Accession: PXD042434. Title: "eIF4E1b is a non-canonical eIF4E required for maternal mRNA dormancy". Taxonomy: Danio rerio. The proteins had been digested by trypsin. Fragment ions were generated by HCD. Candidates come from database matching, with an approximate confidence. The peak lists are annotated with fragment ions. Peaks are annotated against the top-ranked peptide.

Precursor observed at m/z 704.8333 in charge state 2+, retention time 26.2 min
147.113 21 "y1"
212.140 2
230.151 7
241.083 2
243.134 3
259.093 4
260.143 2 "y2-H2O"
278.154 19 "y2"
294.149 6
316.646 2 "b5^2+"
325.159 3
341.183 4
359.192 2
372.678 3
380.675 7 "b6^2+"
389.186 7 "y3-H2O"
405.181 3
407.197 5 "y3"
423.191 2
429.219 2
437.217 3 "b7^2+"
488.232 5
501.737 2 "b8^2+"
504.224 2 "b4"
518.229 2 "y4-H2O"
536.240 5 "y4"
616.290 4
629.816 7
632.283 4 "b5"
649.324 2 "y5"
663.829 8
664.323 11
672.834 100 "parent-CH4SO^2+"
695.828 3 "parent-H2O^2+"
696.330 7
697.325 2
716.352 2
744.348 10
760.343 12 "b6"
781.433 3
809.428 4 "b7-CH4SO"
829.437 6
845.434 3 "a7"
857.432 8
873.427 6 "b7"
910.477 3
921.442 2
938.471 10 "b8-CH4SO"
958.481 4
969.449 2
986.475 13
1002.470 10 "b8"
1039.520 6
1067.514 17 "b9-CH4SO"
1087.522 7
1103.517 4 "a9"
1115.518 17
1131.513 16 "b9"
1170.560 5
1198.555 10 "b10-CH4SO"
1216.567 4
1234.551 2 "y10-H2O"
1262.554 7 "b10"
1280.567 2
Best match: RAM[+15.9949]EQQLEEMK (99%)
Modified residues: oxidation on M3 | Chemical formula: C56H97N17O21S2 | Theoretical neutral mass: 1407.6486 Da | Explained intensity: 61% | Bonds covered: 7 of 10 | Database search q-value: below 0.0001 | Protein's organism: Danio rerio | Neutral mass: 1407.652 Da | Residues whose order the peaks leave open: R1-E4